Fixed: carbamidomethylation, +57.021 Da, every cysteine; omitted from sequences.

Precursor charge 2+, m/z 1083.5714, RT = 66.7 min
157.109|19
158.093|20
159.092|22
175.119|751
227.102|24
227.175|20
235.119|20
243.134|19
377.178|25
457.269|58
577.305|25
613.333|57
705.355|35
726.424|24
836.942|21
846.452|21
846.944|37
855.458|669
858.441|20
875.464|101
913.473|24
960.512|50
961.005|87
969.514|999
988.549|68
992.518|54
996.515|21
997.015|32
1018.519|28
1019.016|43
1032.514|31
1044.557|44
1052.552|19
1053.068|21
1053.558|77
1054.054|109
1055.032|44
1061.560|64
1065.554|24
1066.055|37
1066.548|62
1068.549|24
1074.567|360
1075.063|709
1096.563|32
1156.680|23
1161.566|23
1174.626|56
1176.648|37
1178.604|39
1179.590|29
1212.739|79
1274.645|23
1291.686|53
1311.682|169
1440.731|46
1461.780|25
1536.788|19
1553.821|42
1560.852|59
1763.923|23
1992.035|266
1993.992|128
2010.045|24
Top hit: LDLDRIEHWIGLGATVSDR - 0.99
Theoretical neutral mass: 2165.1229 Da | Mass error: +2.5 ppm | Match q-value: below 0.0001 | Order not fixed by the main ion series: L1-D2, L3-R5, G11-L12, G13-A14, T15-V16, S17-D18
Peak identities:
157.109|19 [y(1)-H2O]
158.093|20 [y(1)-NH3]
159.092|22 [W immonium]
175.119|751 [y(1)]
227.102|24 [unknown]
227.175|20 [unknown]
235.119|20 [unknown]
243.134|19 [internal-IE]
377.178|25 [y(3)]
457.269|58 [unknown]
577.305|25 [y(5)]
613.333|57 [b(5)]
705.355|35 [y(7)]
726.424|24 [b(6)]
836.942|21 [b(15)-H2O++]
846.452|21 [y(15)-H2O++]
846.944|37 [y(15)-NH3++]
855.458|669 [b(7)]
858.441|20 [y(9)-NH3]
875.464|101 [y(9)]
913.473|24 [unknown]
960.512|50 [y(17)-H2O++]
961.005|87 [y(17)-NH3++]
969.514|999 [y(17)++]
988.549|68 [y(10)]
992.518|54 [b(8)]
996.515|21 [b(18)++]
997.015|32 [b(18)++ isotope]
1018.519|28 [y(18)-NH3++]
1019.016|43 [y(18)-NH3++ isotope]
1032.514|31 [unknown]
1044.557|44 [unknown]
1052.552|19 [unknown]
1053.068|21 [unknown]
1053.558|77 [unknown]
1054.054|109 [unknown]
1055.032|44 [unknown]
1061.560|64 [unknown]
1065.554|24 [unknown]
1066.055|37 [unknown]
1066.548|62 [unknown]
1068.549|24 [unknown]
1074.567|360 [precursor-H2O++]
1075.063|709 [precursor-NH3++]
1096.563|32 [unknown]
1156.680|23 [unknown]
1161.566|23 [b(9)-NH3]
1174.626|56 [y(11)]
1176.648|37 [unknown]
1178.604|39 [b(9)]
1179.590|29 [b(9) isotope]
1212.739|79 [unknown]
1274.645|23 [b(10)-NH3]
1291.686|53 [b(10)]
1311.682|169 [y(12)]
1440.731|46 [y(13)]
1461.780|25 [b(12)]
1536.788|19 [y(14)-NH3]
1553.821|42 [y(14)]
1560.852|59 [unknown]
1763.923|23 [unknown]
1992.035|266 [b(18)]
1993.992|128 [unknown]
2010.045|24 [unknown]

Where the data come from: Source organism: Photorhabdus laumondii. The peptides come from proteins digested with trypsin. Recorded on Q Exactive.